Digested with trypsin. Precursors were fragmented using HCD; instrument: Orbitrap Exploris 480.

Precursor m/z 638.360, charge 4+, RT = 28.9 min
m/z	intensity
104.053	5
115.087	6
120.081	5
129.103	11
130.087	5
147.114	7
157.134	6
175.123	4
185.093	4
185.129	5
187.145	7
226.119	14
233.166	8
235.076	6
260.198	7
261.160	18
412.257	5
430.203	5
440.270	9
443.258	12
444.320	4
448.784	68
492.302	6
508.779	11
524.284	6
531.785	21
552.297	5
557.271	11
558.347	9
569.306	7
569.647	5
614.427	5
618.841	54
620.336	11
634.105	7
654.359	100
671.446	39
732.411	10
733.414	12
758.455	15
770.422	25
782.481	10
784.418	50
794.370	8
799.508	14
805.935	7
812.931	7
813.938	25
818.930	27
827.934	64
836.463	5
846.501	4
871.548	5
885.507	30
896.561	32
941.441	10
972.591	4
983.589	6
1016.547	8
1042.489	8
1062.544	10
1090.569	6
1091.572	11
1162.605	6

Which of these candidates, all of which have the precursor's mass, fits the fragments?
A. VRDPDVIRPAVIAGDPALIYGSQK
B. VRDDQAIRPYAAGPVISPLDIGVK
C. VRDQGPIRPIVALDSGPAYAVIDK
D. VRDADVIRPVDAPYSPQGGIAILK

The answer is D. Compare the matched b and y ions: 3 for A, 1 for B, 1 for C and 17 for D.

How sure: 99%
Annotated peaks:
y1+ 147.114
y2+ 260.198
y3++ 187.145
y4+ 444.320
y6+ 614.427
y7+ 671.446
y8+ 799.508
y9+ 896.561
y9++ 448.784
y10+ 983.589
y10++ 492.302
b5+ 557.271
b11++ 618.841
b12++ 654.359
b14++ 784.418
b15++ 827.934
b15+++ 552.297
y1-H2O+ 129.103
y1-NH3+ 130.087
y8-NH3+ 782.481
y9-NH3++ 440.270
b15-H2O++ 818.930
precursor-NH3++++ 634.105
int IA-CO 157.134
int SP 185.093
int IA 185.129
int PQ 226.119
int PQGGIA 524.284